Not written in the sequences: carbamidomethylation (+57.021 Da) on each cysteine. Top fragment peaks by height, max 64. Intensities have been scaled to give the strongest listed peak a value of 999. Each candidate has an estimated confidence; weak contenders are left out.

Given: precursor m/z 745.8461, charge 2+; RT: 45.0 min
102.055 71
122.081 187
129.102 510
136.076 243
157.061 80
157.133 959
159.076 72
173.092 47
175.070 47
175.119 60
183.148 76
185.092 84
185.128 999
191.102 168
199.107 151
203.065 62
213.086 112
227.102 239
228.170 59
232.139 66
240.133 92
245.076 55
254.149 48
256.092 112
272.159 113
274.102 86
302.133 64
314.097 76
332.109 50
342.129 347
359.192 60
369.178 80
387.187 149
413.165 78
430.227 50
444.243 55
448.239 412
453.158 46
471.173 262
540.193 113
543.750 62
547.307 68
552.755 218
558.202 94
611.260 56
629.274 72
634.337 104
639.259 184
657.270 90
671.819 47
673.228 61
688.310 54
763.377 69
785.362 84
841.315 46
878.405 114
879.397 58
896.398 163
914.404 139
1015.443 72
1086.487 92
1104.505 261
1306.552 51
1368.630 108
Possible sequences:
* IASDPEDESVKETA	99%
Calculated monoisotopic mass: 1489.6784 Da; Error: -0.5 ppm
Fragment assignments: imm E 102.06; a2 157.13; int. AS 159.08; y2-18 173.09; int. SD-28 175.07; int. DP-28 185.09; b2 185.13; y2 191.10; int. PE-28 199.11; int. SD 203.07; int. DP 213.09; int. PE 227.10; int. VK 228.17; int. ED 245.08; b3-18 254.15; int. ASD-18 256.09; b3 272.16; int. ASD 274.10; y3-18 302.13; int. DES-18 314.10; int. DES 332.11; int. DPE 342.13; a4 359.19; b4-18 369.18; b4 387.19; y4-18 430.23; int. ESVK 444.24; y4 448.24; int. PEDE 471.17; y10-18(2+) 543.75; y5 547.31; y10(2+) 552.76; int. PEDES 558.20; y6 634.34; int. PEDESV 657.27; y7 763.38; y8 878.41; y10-18 1086.49; y10 1104.51; y12 1306.55

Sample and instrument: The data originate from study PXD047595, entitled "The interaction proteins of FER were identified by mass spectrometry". The sample was prepared from Arabidopsis thaliana. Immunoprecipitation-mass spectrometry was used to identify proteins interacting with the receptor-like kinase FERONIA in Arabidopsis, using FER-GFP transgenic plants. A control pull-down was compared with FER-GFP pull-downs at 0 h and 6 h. Experimental condition: genotype: FER-GFP transgenic; treatment: FER-GFP pull-down. Digestion: trypsin. Acquisition details: instrument Q Exactive Plus, fragmentation HCD.